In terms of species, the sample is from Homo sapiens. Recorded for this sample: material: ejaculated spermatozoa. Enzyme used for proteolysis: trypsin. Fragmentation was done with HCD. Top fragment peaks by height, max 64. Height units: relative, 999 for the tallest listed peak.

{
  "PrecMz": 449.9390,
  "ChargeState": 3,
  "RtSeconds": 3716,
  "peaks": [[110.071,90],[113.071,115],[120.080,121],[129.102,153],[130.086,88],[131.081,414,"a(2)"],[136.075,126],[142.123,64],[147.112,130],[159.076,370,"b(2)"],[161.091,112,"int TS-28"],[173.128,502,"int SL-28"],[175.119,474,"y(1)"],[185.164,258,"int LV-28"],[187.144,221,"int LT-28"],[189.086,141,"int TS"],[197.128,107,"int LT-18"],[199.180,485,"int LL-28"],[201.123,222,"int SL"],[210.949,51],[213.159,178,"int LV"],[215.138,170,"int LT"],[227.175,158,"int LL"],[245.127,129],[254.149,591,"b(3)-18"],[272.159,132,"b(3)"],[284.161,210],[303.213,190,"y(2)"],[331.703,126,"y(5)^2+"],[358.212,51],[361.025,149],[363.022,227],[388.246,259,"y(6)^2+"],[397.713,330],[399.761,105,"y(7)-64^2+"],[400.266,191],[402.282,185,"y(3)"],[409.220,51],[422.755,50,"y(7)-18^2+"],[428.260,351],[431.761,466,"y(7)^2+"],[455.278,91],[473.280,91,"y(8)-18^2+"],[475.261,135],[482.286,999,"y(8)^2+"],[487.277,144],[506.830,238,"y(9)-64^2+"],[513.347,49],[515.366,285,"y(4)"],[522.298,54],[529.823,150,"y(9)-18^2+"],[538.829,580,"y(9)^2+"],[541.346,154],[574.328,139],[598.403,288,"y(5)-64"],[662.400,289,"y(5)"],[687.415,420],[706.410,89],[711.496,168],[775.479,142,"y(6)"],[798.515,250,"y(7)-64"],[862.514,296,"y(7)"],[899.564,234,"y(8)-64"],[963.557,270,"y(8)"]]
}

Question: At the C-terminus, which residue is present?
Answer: Arginine, R.

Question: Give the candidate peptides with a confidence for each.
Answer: ASLLTSLM(ox)LVKR (99%)